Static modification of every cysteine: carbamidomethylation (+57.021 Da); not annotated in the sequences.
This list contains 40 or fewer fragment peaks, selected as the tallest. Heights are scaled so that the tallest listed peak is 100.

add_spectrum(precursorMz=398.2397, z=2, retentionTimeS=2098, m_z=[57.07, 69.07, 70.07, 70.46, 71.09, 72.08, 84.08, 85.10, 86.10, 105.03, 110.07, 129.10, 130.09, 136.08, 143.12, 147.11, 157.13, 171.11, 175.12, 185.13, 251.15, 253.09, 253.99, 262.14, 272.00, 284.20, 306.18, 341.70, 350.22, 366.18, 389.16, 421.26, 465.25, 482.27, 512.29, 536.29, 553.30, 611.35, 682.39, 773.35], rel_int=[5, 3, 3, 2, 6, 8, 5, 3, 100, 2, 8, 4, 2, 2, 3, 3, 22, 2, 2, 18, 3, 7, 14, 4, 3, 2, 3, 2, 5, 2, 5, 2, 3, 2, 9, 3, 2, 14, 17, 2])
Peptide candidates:
- IAVIHDK - 0.98
Calculated monoisotopic mass: 794.4650 Da
Precursor mass error: -0.2 ppm
Cleavages seen: 5 of 6
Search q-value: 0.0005
Measured neutral mass: 794.465 Da
Marked peaks: 147.11 [y1]; 262.14 [y2]; 512.29 [y4]; 611.35 [y5]; 306.18 [y5 2+]; 682.39 [y6]; 341.70 [y6 2+]; 185.13 [b2]; 284.20 [b3]; 129.10 [y1-H2O]; 130.09 [y1-NH3]; 157.13 [a2]; 143.12 [AV-CO internal]; 171.11 [AV internal]; 251.15 [IH internal]; 253.09 [HD internal]; 350.22 [VIH internal]; 366.18 [IHD internal]; 421.26 [AVIH internal]; 465.25 [VIHD internal]; 72.08 [V immonium]; 84.08 [K-NH3 immonium]; 86.10 [L/I immonium]; 110.07 [H immonium]

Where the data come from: The peptides come from proteins digested with trypsin. Mass spectrometer: Q Exactive.